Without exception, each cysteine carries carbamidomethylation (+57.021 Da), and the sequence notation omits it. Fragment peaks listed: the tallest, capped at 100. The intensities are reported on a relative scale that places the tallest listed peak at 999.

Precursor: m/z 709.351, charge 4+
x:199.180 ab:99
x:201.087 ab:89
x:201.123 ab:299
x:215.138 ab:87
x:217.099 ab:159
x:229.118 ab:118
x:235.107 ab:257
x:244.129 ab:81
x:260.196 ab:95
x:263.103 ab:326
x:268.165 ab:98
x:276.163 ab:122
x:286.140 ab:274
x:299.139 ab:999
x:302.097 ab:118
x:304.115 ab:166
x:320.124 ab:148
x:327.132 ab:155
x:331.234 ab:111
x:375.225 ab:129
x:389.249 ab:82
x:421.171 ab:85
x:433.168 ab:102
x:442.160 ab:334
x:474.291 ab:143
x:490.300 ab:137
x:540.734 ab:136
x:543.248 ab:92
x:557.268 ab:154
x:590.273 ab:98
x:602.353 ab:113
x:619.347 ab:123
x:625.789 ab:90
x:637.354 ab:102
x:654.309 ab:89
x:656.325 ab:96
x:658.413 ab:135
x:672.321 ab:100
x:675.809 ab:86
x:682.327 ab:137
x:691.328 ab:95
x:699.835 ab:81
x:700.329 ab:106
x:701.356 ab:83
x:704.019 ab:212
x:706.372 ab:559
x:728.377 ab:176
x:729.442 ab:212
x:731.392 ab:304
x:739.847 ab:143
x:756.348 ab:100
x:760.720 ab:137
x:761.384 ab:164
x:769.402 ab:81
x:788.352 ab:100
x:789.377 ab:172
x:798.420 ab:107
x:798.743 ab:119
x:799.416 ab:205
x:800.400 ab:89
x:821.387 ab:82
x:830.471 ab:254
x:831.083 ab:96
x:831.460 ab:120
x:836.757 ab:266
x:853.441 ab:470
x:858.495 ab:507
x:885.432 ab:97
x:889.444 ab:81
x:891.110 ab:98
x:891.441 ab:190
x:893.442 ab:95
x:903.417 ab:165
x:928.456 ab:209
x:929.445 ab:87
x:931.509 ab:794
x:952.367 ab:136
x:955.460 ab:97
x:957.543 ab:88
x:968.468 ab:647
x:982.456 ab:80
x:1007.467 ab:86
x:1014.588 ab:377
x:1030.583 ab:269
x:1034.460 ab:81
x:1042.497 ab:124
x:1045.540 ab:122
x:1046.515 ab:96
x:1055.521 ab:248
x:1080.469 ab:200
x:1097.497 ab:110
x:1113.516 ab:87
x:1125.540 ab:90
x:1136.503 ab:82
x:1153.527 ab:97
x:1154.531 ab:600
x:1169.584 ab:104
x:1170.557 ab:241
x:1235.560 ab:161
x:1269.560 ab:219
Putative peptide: YYDLGLPHRDDTDDKVTVEAAEAIK, 0.99
Molecular formula: C124H192N32O44 | Matched intensity: 30% | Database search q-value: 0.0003
Assignments: 299.139 = a2, 931.509 = y9, 442.160 = b3, 731.392 = y7, 286.140 = internal DLG, 1030.583 = y10, 836.757 = y23+++, 830.471 = y8, 1055.521 = y19++, 704.019 = y19+++, 891.441 = y24+++ M+1, 327.132 = b2, 760.720 = y21+++, 602.353 = y6, 331.234 = y3, 798.420 = y22+++, 637.354 = y12++, 891.110 = y24+++, 268.165 = internal GLP, 1046.515 = y19-H2O++, 260.196 = y2

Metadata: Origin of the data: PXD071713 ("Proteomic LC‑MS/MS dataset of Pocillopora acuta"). Sample: Pocillopora acuta. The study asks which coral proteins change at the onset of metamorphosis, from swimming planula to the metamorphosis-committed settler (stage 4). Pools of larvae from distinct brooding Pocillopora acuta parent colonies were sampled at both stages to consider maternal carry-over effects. Experimental condition: material: whole larvae (pool of 10); time: stage 4 settler. The proteins were cleaved with trypsin. Instrument = Q Exactive HF; fragmentation = HCD.